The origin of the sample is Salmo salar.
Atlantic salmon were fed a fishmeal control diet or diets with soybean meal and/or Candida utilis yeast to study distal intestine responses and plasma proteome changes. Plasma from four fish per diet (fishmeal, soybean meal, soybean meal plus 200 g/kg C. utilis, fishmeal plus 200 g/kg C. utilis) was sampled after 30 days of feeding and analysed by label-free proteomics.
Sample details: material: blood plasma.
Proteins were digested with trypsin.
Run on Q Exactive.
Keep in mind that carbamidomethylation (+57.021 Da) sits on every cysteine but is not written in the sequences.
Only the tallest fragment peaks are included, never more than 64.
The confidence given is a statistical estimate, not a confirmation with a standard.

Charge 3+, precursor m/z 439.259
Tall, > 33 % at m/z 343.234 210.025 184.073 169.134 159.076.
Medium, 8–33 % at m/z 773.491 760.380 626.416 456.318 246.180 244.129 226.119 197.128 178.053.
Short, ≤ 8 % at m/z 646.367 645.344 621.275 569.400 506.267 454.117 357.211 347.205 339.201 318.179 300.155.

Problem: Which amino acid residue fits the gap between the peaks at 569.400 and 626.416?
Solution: Gap 57.016: glycine (G), residue mass 57.021.

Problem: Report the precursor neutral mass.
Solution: It comes to 1314.755 Da, via (m/z − 1.00728) × 3.

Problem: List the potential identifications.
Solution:
1. DADKIFGLLPVK (secure, 99%)

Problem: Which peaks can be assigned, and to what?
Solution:
159.076 → a(2)+
169.134 → internal PV-CO
197.128 → internal PV
244.129 → internal DK
246.180 → y(2)+
318.179 → internal IFG
343.234 → y(3)+
357.211 → internal DKI
456.318 → y(4)+
569.400 → y(5)+
626.416 → y(6)+
773.491 → y(7)+

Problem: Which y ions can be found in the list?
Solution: y2, y3, y4, y5, y6 and y7.

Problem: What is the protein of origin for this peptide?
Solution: Alpha-2-macroglobulin (LOC106580921, A0A1S3NRT6), residues 630 to 641.

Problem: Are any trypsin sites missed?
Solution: Missed sites: 1, after K4.

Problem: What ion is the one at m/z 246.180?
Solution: That peak, m/z 246.180, is y(2)+: the last 2 residues (VK), charge 1+.